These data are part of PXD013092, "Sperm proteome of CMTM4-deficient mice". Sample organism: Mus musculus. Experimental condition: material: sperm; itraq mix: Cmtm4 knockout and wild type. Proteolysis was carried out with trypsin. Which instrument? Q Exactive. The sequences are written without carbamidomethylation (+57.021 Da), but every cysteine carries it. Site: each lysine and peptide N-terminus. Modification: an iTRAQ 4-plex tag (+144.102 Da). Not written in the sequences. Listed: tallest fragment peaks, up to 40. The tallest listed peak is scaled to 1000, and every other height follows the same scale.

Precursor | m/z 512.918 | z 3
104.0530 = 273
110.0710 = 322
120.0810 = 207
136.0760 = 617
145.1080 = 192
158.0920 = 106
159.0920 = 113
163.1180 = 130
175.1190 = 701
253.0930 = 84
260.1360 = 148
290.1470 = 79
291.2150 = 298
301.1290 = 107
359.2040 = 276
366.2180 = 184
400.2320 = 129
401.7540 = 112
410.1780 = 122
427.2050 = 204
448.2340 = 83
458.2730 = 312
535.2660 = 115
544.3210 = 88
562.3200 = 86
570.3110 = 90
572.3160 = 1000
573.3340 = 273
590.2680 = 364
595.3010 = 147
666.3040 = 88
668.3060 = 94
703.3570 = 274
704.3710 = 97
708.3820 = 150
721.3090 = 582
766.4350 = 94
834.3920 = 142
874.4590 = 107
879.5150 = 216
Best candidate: DVVNMLMYHDR
Chance of being right: 99%
Alternatives: n/a
PTMs: only the fixed ones | Elemental formula: C63[13C]3H105N18[15N]O19S2 | Calculated mass: 1535.7347 Da | Intensity explained: 68% | Bond coverage: 10 of 10 | From protein: Glycogen phosphorylase, brain form (Pygb, Q8CI94) | Observed mass: 1535.732 Da | Order not shown by the fragments: none
Peak identities: imm M 104.0530 | imm H 110.0710 | imm Y 136.0760 | cleaved tag 145.1080 | y1-NH3 158.0920 | y1 175.1190 | internal HD 253.0930 | b1 260.1360 | y2 290.1470 | internal YH 301.1290 | b2 359.2040 | y3-NH3 410.1780 | y3 427.2050 | b3 458.2730 | a4 544.3210 | b4 572.3160 | y4 590.2680 | b5 703.3570 | y5 721.3090 | y6 834.3920